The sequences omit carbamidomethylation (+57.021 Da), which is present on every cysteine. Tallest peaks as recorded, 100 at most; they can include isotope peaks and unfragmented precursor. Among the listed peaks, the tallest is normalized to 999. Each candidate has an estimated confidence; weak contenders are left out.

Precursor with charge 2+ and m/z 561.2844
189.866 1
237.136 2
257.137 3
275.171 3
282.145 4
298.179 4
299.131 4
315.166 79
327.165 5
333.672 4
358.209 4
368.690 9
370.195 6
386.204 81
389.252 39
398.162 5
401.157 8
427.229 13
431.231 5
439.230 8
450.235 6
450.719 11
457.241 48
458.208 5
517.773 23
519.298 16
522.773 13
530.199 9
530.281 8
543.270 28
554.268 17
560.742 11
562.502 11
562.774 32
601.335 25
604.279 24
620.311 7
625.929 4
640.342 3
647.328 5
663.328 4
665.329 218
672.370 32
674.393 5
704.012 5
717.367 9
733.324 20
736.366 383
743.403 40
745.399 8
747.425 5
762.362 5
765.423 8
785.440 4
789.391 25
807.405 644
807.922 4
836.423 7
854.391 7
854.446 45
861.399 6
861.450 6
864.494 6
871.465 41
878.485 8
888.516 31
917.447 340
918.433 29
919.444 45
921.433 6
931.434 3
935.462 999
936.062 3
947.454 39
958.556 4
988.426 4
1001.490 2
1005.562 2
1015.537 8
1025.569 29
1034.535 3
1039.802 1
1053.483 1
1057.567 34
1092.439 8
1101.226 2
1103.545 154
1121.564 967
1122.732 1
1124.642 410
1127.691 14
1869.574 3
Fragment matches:
389.25 y2
665.33 y4
736.37 y5
368.69 y5++
807.41 y6
935.46 y7
1034.54 y8
517.77 y8++
315.17 b3
386.20 b4
457.24 b5
604.28 b6
733.32 b7
947.45 b8
601.34 y4-CH4SO
647.33 y4-H2O
672.37 y5-CH4SO
743.40 y6-CH4SO
789.39 y6-H2O
871.47 y7-CH4SO
917.45 y7-H2O
918.43 y7-NH3
439.23 b5-H2O
358.21 a4
1121.56 precursor
ID: SVQAAM[Oxidation]EK[hydroxyisobutyryl]R
How sure: good
Competing matches: none close
PTMs: oxidation on M6 and hydroxyisobutyrylation on K8 | Molecular formula: C45H80N14O17S | Monoisotopic mass: 1120.5547 Da | Error: -0.4 ppm | Cleavages seen: 8 of 8 | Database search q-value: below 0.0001 | Order taken from the database: none

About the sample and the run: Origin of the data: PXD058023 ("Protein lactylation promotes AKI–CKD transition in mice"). The biological source of the sample is Mus musculus. Recorded for this sample: material: kidney. Peptides were produced with trypsin as the protease. Data were collected on timsTOF Pro. Processing: isotope clusters collapsed and converted to charge 1; other peaks left as measured.